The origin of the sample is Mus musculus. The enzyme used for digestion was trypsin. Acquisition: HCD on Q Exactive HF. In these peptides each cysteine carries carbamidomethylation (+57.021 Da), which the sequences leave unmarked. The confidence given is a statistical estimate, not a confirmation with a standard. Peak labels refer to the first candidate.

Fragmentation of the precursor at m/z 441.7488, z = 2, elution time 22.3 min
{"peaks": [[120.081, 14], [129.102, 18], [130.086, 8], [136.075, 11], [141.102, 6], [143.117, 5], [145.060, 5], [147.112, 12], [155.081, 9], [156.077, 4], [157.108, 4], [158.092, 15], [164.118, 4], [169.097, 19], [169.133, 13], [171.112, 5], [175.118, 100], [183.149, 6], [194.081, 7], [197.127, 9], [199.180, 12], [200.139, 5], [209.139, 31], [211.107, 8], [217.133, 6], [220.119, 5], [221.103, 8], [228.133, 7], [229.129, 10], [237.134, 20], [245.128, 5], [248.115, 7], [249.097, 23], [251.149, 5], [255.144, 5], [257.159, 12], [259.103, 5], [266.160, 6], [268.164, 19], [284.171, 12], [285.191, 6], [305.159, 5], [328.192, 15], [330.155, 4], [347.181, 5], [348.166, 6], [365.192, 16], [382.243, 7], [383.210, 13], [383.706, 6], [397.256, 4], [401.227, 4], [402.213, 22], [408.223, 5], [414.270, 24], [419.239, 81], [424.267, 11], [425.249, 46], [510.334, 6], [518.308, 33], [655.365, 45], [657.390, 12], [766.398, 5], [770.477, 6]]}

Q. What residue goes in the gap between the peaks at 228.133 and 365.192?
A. Observed 137.059, residue mass 137.059, matched to histidine (H).

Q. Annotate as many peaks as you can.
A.
immonium F	120.081
y1-H2O	157.108
y1-NH3	158.092
int(VP-CO)	169.133
y1	175.118
int(VP)	197.127
a2	200.139
int(HV-CO)	209.139
b2-NH3	211.107
int(PF-CO)	217.133
b2	228.133
int(HV)	237.134
int(PF)	245.128
y2-NH3	305.159
b3-H2O	347.181
b3-NH3	348.166
b3	365.192
y6-NH3 2+	383.706
y3-H2O	401.227
y3-NH3	402.213
y3	419.239
y4	518.308
y5	655.365
y6-NH3	766.398

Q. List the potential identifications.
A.
1. VQHVPFR [0.98]